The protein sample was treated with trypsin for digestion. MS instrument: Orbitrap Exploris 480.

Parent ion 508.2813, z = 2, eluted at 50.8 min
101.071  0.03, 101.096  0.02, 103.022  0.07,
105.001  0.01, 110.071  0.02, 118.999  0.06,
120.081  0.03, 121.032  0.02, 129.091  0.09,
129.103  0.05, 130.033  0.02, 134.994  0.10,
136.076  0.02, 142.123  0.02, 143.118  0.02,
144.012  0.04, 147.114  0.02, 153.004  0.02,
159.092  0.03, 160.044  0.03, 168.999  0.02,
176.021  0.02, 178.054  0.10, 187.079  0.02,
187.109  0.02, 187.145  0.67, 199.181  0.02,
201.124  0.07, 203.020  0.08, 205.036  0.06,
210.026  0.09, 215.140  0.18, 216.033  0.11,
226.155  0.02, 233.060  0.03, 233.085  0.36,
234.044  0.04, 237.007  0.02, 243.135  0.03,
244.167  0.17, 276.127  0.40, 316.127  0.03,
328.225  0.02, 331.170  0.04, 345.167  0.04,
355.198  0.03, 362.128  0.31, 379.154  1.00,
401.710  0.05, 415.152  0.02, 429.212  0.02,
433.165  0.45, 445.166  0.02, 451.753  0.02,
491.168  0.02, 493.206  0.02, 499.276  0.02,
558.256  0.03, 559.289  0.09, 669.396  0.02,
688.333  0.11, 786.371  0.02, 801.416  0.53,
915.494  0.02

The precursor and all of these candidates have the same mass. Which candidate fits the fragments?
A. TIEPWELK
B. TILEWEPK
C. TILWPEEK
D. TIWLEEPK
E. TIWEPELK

Option B, TILEWEPK.

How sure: 98%
Marked peaks: 187.145 -> a2, 801.416 -> y6, 215.140 -> b2, 244.167 -> y2, 688.333 -> y5, 559.289 -> y4, 129.103 -> y1-H2O, 558.256 -> int(LEWE), 159.092 -> immonium W, 355.198 -> y3-H2O, 499.276 -> precursor-H2O(2+), 147.114 -> y1, 429.212 -> int(LEW), 226.155 -> y2-H2O, 328.225 -> b3